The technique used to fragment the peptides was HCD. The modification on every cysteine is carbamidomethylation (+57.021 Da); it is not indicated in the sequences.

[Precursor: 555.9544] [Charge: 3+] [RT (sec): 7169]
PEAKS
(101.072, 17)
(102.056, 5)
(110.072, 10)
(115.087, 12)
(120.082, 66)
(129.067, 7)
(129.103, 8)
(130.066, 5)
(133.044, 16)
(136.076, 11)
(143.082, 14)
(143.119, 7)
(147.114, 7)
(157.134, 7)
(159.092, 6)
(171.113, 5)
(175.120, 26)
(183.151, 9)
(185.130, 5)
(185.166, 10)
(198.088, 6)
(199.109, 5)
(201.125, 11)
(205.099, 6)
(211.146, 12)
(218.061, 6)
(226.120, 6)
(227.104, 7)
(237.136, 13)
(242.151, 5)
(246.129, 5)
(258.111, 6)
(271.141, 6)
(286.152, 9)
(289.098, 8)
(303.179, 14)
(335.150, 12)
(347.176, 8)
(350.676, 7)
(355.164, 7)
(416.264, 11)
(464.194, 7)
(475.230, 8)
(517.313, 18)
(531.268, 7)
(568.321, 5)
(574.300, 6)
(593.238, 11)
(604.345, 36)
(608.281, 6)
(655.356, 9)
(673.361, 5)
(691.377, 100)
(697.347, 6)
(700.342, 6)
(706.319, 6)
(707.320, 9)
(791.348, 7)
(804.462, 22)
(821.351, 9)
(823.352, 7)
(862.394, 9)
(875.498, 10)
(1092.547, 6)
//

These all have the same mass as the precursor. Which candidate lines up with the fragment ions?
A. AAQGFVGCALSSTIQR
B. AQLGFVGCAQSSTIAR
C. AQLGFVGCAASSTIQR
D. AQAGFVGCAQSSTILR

Option A. b and y ions that find a matching peak: 15 for A, 2 for B, 7 for C and 9 for D.

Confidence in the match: almost certain
Fragment matches:
175.120 → y1
303.179 → y2
416.264 → y3
517.313 → y4
604.345 → y5
691.377 → y6
804.462 → y7
875.498 → y8
1092.547 → y10
143.082 → b2
271.141 → b3
475.230 → b5
574.300 → b6
791.348 → b8
862.394 → b9
286.152 → y2-NH3
673.361 → y6-H2O
115.087 → a2
157.134 → internal AL-CO
185.130 → internal AL
201.125 → internal LS
205.099 → internal GF
218.061 → internal GC
242.151 → internal IQ
289.098 → internal GCA
101.072 → Q immonium
120.082 → F immonium
133.044 → C(cam) immonium